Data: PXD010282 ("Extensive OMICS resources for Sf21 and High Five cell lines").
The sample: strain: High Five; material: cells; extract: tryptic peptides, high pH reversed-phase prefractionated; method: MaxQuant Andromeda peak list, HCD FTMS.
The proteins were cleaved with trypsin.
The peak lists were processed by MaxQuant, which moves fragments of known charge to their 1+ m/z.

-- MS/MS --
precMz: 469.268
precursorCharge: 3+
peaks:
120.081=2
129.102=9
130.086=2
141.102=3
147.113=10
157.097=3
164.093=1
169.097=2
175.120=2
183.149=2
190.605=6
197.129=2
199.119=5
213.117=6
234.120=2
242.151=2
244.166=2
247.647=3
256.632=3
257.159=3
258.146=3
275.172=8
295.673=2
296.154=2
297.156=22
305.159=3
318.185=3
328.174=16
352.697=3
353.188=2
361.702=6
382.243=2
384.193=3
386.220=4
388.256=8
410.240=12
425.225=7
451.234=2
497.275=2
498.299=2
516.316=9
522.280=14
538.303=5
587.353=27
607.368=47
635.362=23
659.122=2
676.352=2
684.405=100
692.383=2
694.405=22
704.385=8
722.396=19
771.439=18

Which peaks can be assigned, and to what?
147.113 y1 | 275.172 y2 | 388.256 y3 | 516.316 y4 | 587.353 y5 | 684.405 y6 | 771.439 y7 | 386.220 y7^2 | 328.174 b3 | 425.225 b4 | 213.117 b4^2 | 522.280 b5 | 635.362 b6 | 318.185 b6^2 | 722.396 b7 | 361.702 b7^2 | 129.102 y1-H2O | 130.086 y1-NH3 | 257.159 y2-H2O | 258.146 y2-NH3 | 704.385 b7-H2O | 352.697 b7-H2O^2 | 353.188 b7-NH3^2 | 607.368 a6 | 694.405 a7 | 141.102 internal-PA-CO | 169.097 internal-PA | 242.151 internal-QI | 297.156 internal-PAQ | 410.240 internal-PAQI | 538.303 internal-PAQIQ

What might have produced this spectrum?
GNRPPLSPAQIQK (near certain)

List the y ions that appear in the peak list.
y1, y2, y3, y4, y5, y6 and y7.

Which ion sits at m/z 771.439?
Peak m/z 771.439 -> y7: the last 7 residues (SPAQIQK), charge 1+.

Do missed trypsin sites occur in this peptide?
Zero missed sites.